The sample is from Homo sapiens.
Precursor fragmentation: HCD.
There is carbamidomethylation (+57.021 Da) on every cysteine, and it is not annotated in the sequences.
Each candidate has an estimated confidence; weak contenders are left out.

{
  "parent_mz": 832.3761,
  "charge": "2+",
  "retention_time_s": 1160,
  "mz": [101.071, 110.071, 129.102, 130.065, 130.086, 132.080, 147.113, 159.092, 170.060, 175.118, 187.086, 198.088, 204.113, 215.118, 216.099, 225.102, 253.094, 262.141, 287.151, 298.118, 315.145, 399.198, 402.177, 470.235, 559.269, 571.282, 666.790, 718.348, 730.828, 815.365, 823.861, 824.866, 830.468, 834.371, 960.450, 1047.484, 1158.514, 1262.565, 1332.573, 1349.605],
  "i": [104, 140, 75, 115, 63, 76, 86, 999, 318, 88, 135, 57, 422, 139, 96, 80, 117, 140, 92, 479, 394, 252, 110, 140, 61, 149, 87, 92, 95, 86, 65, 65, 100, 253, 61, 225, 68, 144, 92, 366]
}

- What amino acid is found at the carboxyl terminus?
  K, that is, lysine.

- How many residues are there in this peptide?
  14 residues.

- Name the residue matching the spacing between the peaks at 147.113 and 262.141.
  Taking the difference yields 115.028, in agreement with aspartate (D), residue mass 115.027.

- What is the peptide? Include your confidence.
  WQSSQSQNFTAHDK, very strong

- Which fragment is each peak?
  - immonium Q, 101.071
- immonium H, 110.071
- y1-H2O+, 129.102
- y1-NH3+, 130.086
- y1+, 147.113
- immonium W, 159.092
- internal QS-H2O, 198.088
- internal QS, 216.099
- internal HD, 253.094
- y2+, 262.141
- a2+, 287.151
- b2-NH3+, 298.118
- b2+, 315.145
- y3+, 399.198
- b3+, 402.177
- y4+, 470.235
- y5+, 571.282
- y12-NH3++, 666.790
- y6+, 718.348
- y13-NH3++, 730.828
- y7-NH3+, 815.365
- parent-NH3++, 823.861
- y8+, 960.450
- y9+, 1047.484
- y10-NH3+, 1158.514
- y11+, 1262.565
- y12-NH3+, 1332.573
- y12+, 1349.605

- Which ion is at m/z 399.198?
  m/z 399.198 corresponds to y3+, i.e. the last 3 residues (HDK), charge 1+.